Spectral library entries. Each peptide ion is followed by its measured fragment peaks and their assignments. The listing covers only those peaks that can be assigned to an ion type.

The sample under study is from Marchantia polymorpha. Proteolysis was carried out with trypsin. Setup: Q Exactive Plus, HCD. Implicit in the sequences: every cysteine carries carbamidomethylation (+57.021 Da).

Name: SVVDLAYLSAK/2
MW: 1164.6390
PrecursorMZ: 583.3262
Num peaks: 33
129.102 12 y1-H2O
130.086 4 y1-NH3
136.075 16 Y immonium
147.113 9 y1
157.133 8 LA-CO internal
159.078 2 SA internal
159.112 100 a2
169.097 3 b2-H2O
185.128 8 LA internal
187.107 63 b2
200.139 2 y2-H2O
201.123 6 y2-NH3
215.103 7 VD internal
218.149 4 y2
229.118 4 DL internal
235.108 2 AY internal
277.153 2 YL internal
286.175 4 b3
300.156 6 DLA internal
305.181 16 y3
314.170 4 VVD internal
328.186 6 VDL internal
348.191 4 LAY internal
383.192 2 b4-H2O
399.223 5 VDLA internal
401.203 4 b4
418.266 10 y4
463.219 4 DLAY internal
581.329 14 y5
652.366 21 y6
765.448 16 y7
880.475 36 y8
979.543 41 y9
How sure: 0.99

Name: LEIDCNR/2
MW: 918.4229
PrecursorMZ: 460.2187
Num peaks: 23
102.055 12 E immonium
112.087 2 R-NH3 immonium
158.092 1 y1-NH3
175.119 11 y1
201.123 7 ID-CO internal
215.139 98 a2
225.123 2 b2-H2O
229.118 2 ID internal
243.133 56 b2
272.134 3 y2-NH3
274.101 1 y4-NH3^2
276.064 2 DC internal
282.614 1 y4^2
289.162 4 y2
432.167 3 y3-NH3
449.192 39 y3
547.192 4 y4-NH3
564.219 48 y4
659.292 1 y5-H2O
660.274 5 y5-NH3
677.301 100 y5
788.334 9 y6-H2O
806.344 36 y6
How sure: 0.99

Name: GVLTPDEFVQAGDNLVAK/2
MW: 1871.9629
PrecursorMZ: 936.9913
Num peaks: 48
101.071 6 Q immonium
102.055 4 E immonium
120.081 8 F immonium
129.102 20 a2
130.086 5 y1-NH3
143.118 4 VA-CO internal
147.112 14 y1
157.097 20 b2
171.112 3 VA internal
187.144 13 LT-CO internal
197.127 5 LT-H2O internal
199.107 3 TP internal
200.139 5 y2-H2O
201.123 4 y2-NH3
213.087 7 PD internal
215.139 29 LT internal
218.150 16 y2
228.133 6 VQ internal
244.093 3 AGD internal
270.180 42 b3
314.134 4 TPD internal
317.216 10 y3
342.129 15 PDE internal
343.234 4 a4
353.217 7 b4-H2O
371.228 41 b4
430.301 3 y4
449.238 3 y9-H2O^2
489.193 12 PDEF internal
544.342 7 y5
588.264 7 PDEFV internal
716.399 20 y7
742.867 3 y14-H2O^2
743.364 4 y14-NH3^2
751.876 43 y14^2
787.435 27 y8
793.397 3 y15-H2O^2
802.400 24 y15^2
841.395 3 b8-H2O
849.937 4 y16-H2O^2
850.428 4 y16-NH3^2
859.408 4 b8
898.456 14 y9-NH3
915.488 25 y9
1014.550 25 y10
1161.627 17 y11
1290.658 7 y12
1502.743 100 y14
How sure: 0.99

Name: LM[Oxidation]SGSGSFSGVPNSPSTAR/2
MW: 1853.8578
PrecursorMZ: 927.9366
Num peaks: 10
175.118 8 y1
261.124 10 b2
531.289 7 y5
829.414 100 y8
985.493 13 y10
1072.534 25 y11
1219.584 11 y12
1306.620 9 y13
1450.666 7 y15
1594.701 12 y17
How sure: 0.99

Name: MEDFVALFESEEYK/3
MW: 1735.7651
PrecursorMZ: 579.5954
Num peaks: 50
102.055 8 E immonium
104.053 9 M immonium
120.081 100 F immonium
129.102 8 y1-H2O
130.086 5 y1-NH3
136.076 6 Y immonium
147.112 9 y1
157.133 3 AL-CO internal
185.128 3 AL internal
199.071 3 ES-H2O internal
217.081 5 ES internal
233.094 6 a2
233.164 7 LF-CO internal
235.107 2 DF-CO internal
245.077 2 ED internal
247.144 3 FV internal
249.122 11 FE-CO internal
259.092 4 EE internal
261.089 8 b2
261.159 3 LF internal
263.102 6 DF internal
277.117 11 FE internal
284.195 2 VAL internal
310.176 23 y2
318.178 3 FVA internal
328.112 4 ESE-H2O internal
346.122 10 ESE internal
362.169 7 DFV internal
364.148 2 FES internal
376.116 16 b3
392.144 5 EDF internal
421.205 6 y3-H2O
433.204 7 DFVA internal
439.214 7 y3
466.203 3 y7^2
491.210 4 EDFV internal
495.190 7 a4
509.188 2 SEEY internal
523.182 8 b4
568.257 4 y4
622.250 10 b5
655.291 37 y5
665.295 4 a6
693.287 14 b6
766.324 10 y6-H2O
784.333 36 y6
806.366 3 b7
931.402 35 y7
1044.498 6 y8
1115.509 3 y9
How sure: 0.99

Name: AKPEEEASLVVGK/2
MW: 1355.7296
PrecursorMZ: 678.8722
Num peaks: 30
129.102 91 y1-H2O
130.086 3 y1-NH3
147.112 6 y1
183.112 2 b2-NH3
186.123 3 y2-H2O
199.107 8 PE-CO internal
200.139 23 b2
204.133 20 y2
227.102 13 PE internal
303.202 12 y3
356.144 7 PEE internal
402.269 3 y4
485.186 5 PEEE internal
515.351 2 y5
538.251 1 b5-NH3
556.226 4 PEEEA internal
570.297 5 y11-H2O^2
579.304 100 y11^2
602.385 3 y6
643.251 3 PEEEAS internal
643.349 7 y12^2
673.421 6 y7
738.326 4 b7-NH3
784.454 1 y8-H2O
802.471 7 y8
842.380 1 b8
931.507 13 y9
1054.537 3 b10
1060.547 10 y10
1157.601 49 y11
How sure: 0.99